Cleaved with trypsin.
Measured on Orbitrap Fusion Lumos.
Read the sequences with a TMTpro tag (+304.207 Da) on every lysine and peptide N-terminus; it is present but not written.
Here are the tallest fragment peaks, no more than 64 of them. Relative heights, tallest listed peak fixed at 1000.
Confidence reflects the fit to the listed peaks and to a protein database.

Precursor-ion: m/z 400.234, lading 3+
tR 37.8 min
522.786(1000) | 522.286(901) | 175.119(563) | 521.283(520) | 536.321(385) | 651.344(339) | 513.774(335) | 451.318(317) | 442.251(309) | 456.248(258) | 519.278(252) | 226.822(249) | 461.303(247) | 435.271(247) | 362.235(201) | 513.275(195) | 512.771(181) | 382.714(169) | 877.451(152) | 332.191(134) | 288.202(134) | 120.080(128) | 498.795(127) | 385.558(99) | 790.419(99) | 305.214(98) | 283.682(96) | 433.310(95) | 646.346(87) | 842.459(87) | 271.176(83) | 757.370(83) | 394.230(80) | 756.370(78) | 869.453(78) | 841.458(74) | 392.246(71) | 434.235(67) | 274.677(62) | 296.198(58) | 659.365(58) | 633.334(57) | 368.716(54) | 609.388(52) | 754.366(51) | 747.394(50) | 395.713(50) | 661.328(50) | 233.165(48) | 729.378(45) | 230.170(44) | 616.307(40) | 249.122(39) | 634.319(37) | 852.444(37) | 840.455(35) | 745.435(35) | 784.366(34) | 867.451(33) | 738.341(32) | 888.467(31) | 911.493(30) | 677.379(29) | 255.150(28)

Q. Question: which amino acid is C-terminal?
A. R = arginine.

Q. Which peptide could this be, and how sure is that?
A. SRDTFIR, probability 99%

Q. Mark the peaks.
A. y1 = 175.12; y2 = 288.20; y3 = 435.27; y4 = 536.32; y5 = 651.34; b1 = 392.25; b2²⁺ = 274.68; b3²⁺ = 332.19; b4²⁺ = 382.71; b5 = 911.49; b5²⁺ = 456.25; y2-NH3 = 271.18; y5-H2O = 633.33; y5-NH3 = 634.32; y6-NH3 = 790.42; y6-NH3²⁺ = 395.71; b3-NH3 = 646.35; b4-NH3 = 747.39; precursor-H2O³⁺ = 394.23; imm. F = 120.08; cleaved tag = 305.21